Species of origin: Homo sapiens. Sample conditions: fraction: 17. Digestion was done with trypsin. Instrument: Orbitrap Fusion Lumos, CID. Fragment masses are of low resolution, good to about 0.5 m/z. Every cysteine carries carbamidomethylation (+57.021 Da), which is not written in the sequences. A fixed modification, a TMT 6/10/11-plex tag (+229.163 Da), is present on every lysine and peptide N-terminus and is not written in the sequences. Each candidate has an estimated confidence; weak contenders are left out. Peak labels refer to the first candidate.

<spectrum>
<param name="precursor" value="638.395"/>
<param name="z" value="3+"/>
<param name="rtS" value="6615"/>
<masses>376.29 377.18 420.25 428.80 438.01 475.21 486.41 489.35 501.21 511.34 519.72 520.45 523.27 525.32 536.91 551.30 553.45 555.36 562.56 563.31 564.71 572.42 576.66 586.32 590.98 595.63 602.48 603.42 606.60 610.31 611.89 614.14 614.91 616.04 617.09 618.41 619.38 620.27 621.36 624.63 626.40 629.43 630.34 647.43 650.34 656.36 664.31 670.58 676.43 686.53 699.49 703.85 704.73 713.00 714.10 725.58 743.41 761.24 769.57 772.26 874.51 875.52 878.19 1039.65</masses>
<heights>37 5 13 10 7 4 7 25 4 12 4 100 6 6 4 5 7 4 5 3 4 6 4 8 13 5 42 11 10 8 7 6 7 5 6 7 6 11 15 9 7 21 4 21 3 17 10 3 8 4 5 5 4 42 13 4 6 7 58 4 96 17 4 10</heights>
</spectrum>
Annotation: y1 +K at 376.29, y2 +L at 489.35, y3 +L at 602.48, y8 at 1039.65, y8(2+) at 520.45, b6 at 874.51, b11(2+) at 656.36, b12(2+) +L at 713.00, b13(2+) +L at 769.57, y8-H2O(2+) at 511.34, b5-H2O at 743.41, b11-H2O(2+) at 647.43, y1+i at 377.18, y3+i at 603.42, b6+i at 875.52
Sequences that fit: {"TSLETLPPGSVLLK": "90%"}
Modified residues: only the fixed ones
Chemical formula: C82[13C]8H155N17[15N]2O25
Calculated mass: 1912.1651 Da
Cleavages seen: 4 of 13
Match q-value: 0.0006
Observed mass: 1912.163 Da
Stretches of unproven order: T1-L6, P7-V11